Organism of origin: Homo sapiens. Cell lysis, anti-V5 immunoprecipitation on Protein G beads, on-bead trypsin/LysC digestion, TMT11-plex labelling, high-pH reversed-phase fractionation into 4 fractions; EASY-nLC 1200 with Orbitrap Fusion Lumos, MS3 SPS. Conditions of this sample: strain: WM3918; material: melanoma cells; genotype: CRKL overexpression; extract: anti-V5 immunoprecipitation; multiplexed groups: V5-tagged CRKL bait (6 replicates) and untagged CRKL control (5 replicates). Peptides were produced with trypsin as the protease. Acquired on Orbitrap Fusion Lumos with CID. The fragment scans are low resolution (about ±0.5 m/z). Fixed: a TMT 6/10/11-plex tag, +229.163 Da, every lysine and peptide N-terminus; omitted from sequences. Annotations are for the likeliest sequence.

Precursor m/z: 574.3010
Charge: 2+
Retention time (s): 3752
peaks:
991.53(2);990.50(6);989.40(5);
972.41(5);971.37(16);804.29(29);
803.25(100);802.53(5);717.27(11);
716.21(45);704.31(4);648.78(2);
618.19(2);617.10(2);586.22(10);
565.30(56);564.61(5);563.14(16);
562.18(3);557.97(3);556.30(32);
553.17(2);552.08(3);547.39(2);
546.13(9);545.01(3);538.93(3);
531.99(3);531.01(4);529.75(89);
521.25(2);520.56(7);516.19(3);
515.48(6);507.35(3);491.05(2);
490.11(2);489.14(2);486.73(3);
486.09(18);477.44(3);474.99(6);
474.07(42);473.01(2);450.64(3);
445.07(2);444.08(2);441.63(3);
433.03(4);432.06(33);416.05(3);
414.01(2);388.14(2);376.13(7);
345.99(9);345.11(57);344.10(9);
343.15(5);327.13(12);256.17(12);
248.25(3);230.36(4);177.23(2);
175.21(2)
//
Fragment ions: y4 (345.11), y5 +S (432.06), b1 +W (416.05), b3 +NS (617.10), b4 +V (716.21), b5 +S (803.25), b7 +PA (971.37), y4-H2O (327.13), y5-H2O (414.01), a1 (388.14), parent-H2O^2 (565.30), y5 isotope (433.03), b4 isotope (717.27), b5 isotope (804.29), b7 isotope (972.41)
Likeliest peptide: WNSVSPASA
Match confidence: confident, 99%
Modifications: only the fixed ones
Elemental formula: C48[13C]4H79N12[15N]O16
Share of listed intensity explained: 50%
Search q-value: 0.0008
Protein: Protein LYRIC (MTDH, Q86UE4)
Neutral mass: 1146.587 Da
Termini: one end was not made by the enzyme
Stretches of unproven order: N2-S3, P6-A7, S8-A9